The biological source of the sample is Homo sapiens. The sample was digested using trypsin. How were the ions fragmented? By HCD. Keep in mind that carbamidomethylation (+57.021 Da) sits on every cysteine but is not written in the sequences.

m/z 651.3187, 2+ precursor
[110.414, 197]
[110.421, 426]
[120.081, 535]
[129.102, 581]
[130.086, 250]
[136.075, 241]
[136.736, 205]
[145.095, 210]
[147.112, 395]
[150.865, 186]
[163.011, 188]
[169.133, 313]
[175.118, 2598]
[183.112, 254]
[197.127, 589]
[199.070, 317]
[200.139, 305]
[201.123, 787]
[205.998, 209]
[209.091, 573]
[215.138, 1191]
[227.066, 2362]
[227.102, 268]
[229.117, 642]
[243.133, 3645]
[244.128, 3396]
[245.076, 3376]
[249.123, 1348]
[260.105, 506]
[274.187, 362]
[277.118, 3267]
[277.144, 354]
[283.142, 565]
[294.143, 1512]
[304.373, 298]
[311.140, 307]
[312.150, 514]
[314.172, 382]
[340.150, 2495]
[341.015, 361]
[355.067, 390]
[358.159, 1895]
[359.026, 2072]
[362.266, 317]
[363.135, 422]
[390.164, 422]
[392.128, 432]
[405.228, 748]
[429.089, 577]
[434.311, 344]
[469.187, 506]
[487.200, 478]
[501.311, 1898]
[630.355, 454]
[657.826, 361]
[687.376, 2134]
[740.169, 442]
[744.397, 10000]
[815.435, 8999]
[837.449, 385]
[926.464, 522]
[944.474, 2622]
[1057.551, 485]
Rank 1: EDLEAGGENLVR
Match probability: 0.99
Not ruled out: nothing close
Bond coverage: 9 of 11
From protein: PR domain zinc finger protein 15 (PRDM15, P57071)
Taxon: Homo sapiens
Measured neutral mass: 1300.623 Da
Order not shown by the fragments: E1-D2, N9-L10
Peak annotations: 175.118 is y1, 274.187 is y2, 501.311 is y4, 630.355 is y5, 687.376 is y6, 744.397 is y7, 815.435 is y8, 944.474 is y9, 1057.551 is y10, 245.076 is b2, 358.159 is b3, 487.200 is b4, 926.464 is y9-H2O, 227.066 is b2-H2O, 340.150 is b3-H2O, 469.187 is b4-H2O, 201.123 is internal-DL-CO, 215.138 is internal-LE-CO, 229.117 is internal-DL, 243.133 is internal-LE, 314.172 is internal-LEA